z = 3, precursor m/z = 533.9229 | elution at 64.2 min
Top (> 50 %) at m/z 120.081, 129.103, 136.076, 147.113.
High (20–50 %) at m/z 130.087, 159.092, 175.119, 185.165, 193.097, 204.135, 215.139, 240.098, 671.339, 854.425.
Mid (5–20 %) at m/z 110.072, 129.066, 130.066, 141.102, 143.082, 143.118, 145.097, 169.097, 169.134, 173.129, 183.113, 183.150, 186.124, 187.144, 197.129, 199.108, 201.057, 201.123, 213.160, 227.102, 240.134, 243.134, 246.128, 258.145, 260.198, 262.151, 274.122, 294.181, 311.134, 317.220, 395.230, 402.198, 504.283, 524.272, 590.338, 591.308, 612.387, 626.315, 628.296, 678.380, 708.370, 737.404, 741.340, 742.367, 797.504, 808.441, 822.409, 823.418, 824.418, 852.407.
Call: (cam)-KDTPEETAFETFK
Conf.: 80%
Other possibilities: K(cam)DTPEETAFETFK, 5%
Measured neutral mass: 1598.747 Da
Fragment matches under the best match: 147.113 y1 | 294.181 y2 | 395.230 y3 | 524.272 y4 | 671.339 y5 | 186.124 b1 | 402.198 b3 | 628.296 b5 | 129.103 y1-18 | 130.087 y1-17 | 120.081 immonium F

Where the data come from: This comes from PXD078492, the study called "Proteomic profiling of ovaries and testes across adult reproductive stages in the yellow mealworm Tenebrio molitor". The sample was prepared from Tenebrio molitor. The digesting enzyme was trypsin. Fragmentation by HCD; spectra measured on Q Exactive HF.